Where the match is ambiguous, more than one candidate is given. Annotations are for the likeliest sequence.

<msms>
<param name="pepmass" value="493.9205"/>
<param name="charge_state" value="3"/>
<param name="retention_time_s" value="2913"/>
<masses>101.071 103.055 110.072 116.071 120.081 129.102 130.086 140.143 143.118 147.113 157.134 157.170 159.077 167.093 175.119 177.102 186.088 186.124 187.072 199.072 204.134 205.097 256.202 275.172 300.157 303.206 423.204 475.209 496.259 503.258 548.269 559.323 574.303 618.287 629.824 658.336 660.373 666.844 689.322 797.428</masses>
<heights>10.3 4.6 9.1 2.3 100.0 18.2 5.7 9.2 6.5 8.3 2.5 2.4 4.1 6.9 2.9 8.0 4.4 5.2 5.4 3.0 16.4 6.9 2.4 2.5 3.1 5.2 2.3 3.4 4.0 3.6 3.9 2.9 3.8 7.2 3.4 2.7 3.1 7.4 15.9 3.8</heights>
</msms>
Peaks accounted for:
mz,ion
147.11,y1 +K
204.13,y2 +G
303.21,y3 +V
559.32,y6 +AGQ
660.37,y7 +T
797.43,y8 +H
496.26,y9++ +H[+57.0215]
574.30,y11++ +GV
666.84,y13++ +GQ
205.10,b2 +FG
129.10,y1-H2O
130.09,y1-NH3
186.12,y2-H2O
629.82,y12-NH3++
658.34,y13-NH3++
177.10,a2
186.09,internal GQ
101.07,immonium Q
110.07,immonium H
120.08,immonium F
Possible identities:
- FGQGVH[+57.0215]HTAGQVGK 0.70

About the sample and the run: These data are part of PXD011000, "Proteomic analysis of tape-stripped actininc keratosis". The sample material stems from Homo sapiens. Experimental condition: material: skin stratum corneum (tape strip); clinical group: normal skin. Protease: trypsin. Note that the data were acquired on Q Exactive with HCD fragmentation.